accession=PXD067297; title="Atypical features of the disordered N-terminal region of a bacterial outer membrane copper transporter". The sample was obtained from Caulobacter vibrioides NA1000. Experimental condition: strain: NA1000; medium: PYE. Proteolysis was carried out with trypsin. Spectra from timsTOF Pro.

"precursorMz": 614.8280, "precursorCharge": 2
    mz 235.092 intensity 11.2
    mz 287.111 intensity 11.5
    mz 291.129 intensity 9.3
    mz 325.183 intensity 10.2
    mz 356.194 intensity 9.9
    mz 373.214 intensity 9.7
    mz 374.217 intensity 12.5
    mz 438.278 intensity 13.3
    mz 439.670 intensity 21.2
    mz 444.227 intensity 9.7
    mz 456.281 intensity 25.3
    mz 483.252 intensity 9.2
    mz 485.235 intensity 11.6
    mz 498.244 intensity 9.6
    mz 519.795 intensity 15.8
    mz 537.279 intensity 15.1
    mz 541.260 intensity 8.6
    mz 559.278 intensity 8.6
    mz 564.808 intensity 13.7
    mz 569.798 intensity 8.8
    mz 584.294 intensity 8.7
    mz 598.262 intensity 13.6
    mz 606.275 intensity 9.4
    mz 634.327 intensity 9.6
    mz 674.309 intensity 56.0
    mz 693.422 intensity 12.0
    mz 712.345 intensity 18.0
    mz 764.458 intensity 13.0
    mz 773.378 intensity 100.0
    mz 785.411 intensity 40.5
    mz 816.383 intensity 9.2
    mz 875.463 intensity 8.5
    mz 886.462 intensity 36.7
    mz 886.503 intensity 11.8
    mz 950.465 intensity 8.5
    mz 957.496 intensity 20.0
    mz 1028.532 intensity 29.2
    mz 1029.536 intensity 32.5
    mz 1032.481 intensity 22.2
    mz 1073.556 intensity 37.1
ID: TVAAIVDADPTR, probability 0.99
Mods: none
Chemical formula: C52H89N15O19
Calculated mass: 1227.6459 Da
Precursor mass error: -3.6 ppm
Cleavages seen: 7 of 11
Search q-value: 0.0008
Protein match: UDP-perosamine 4-acetyl transferase PerB (perB, A0A0H3C781)
Protein positions: 32-43
Organism: Caulobacter vibrioides
Measured neutral mass: 1227.641 Da
Peptide ends: one end was not made by the enzyme
Order not fixed by the main ion series: T1-V2, A8-D9, P10-R12
Matched peaks: y7 at 773.378 | y6 at 674.309 | y8 at 886.462 | y10+i at 1029.536 | y10 at 1028.532 | b5 at 456.281 | y9 at 957.496 | b4-18 at 325.183 | y3-17 at 356.194 | y3 at 373.214 | y5 at 559.278